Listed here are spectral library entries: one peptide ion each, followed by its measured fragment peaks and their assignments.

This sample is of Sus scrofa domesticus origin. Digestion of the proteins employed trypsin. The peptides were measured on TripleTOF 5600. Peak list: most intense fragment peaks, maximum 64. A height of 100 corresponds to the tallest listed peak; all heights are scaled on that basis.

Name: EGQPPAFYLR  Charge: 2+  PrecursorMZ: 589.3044
101.07(4)
129.07(1)
169.06(2) = b2-H2O+
186.09(4) = int GQ
204.10(1)
269.13(1)
280.09(1)
287.14(1) = a3+
288.20(2) = y2+
297.12(11) = b3-H2O+
315.13(10) = b3+
349.15(1)
383.72(5) = y6++
432.24(38) = y7++
451.26(7) = y3+
487.27(2)
545.24(1)
598.34(8) = y4+
669.37(7) = y5+
689.36(1) = int PPAFYL
706.39(1)
766.43(41) = y6+
845.47(1)
846.45(3) = y7-NH3+
863.48(100) = y7+
Confidence: almost certain, 99%

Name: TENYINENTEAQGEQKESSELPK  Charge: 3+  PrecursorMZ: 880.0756
136.08(7) = immonium Y
138.05(5)
140.07(5)
168.06(12)
170.05(5)
203.10(29) = a2+
213.08(9)
216.10(12) = int NT
226.07(7)
226.15(21) = y2-H2O+
231.10(48) = b2+
233.09(9)
244.16(93) = y2+
250.12(21) = int NY-CO
278.12(16) = int NY
327.12(17)
345.14(69) = b3+
346.14(18)
357.25(11) = y3+
361.14(9)
391.20(9)
398.16(9)
442.15(9)
463.19(14)
480.21(38) = a4+
490.19(12) = b4-H2O+
491.19(11)
508.21(55) = b4+
576.27(21)
586.25(12)
616.32(9) = y11++
621.28(14) = b5+
629.32(12)
660.35(9) = y6+
666.27(9)
674.34(16)
701.30(10)
787.33(9)
789.40(16) = y7+
802.38(12)
875.38(9)
917.48(15) = y8+
952.46(23) = y17++
952.95(12)
988.46(9)
1014.95(12)
1071.52(6)
1099.50(9)
1187.56(11)
1204.57(40) = y21++
1231.61(48) = y11+
1260.60(7) = y22-NH3++
1283.60(9)
1316.60(7)
1341.65(20) = y12-H2O+
1359.68(27) = y12+
1360.60(5)
1430.72(56) = y13+
1471.66(7)
1774.85(23) = y16+
2017.93(100) = y18+
2131.03(84) = y19+
2294.05(17) = y20+
2548.19(9)
Confidence: almost certain, 99%

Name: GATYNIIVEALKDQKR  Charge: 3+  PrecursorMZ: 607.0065
101.07(11) = a2+
129.07(8) = b2+
129.10(5)
136.08(23) = immonium Y
175.12(10) = y1+
185.09(5)
185.16(6) = int IV-CO
200.14(18) = int NI-CO
212.10(9) = b3-H2O+
213.16(5) = int IV
219.11(7)
221.08(6)
228.13(18) = int NI
229.12(6) = int VE
230.11(20) = b3+
237.12(40) = int TY-CO
247.11(4) = int TY-H2O
265.12(12) = int TY
278.11(27) = int YN
300.15(5) = int VEA
341.22(10) = int NII
342.21(5)
347.17(21)
361.15(7) = int TYN-H2O
365.18(5)
375.16(12) = b4-H2O+
379.16(16) = int TYN
391.19(13) = int YNI
429.76(5) = y7++
431.27(23) = y3+
444.18(6)
459.26(5)
472.18(6)
485.28(6) = y8-H2O++
490.19(11) = b5-NH3+
492.24(8) = int TYNI
500.28(12) = int KDQK
504.28(5) = int YNII
546.30(23) = y4+
602.30(7) = b6-H2O+
674.39(39) = y5+
769.44(7)
787.47(32) = y6+
858.51(45) = y7+
970.54(7) = y8-NH3+
987.55(79)
987.56(9) = y8+
1080.45(5)
1086.62(83)
1086.62(25) = y9+
1096.60(4)
1179.52(7)
1199.70(53)
1199.71(65) = y10+
1312.79(55) = y11+
1409.82(8) = y12-NH3+
1426.83(100) = y12+
1589.90(73) = y13+
1672.95(14) = y14-H2O+
1690.95(62) = y14+
1690.96(16)
1783.98(5)
1801.00(66)
1819.01(14) = p+
Confidence: almost certain, 99%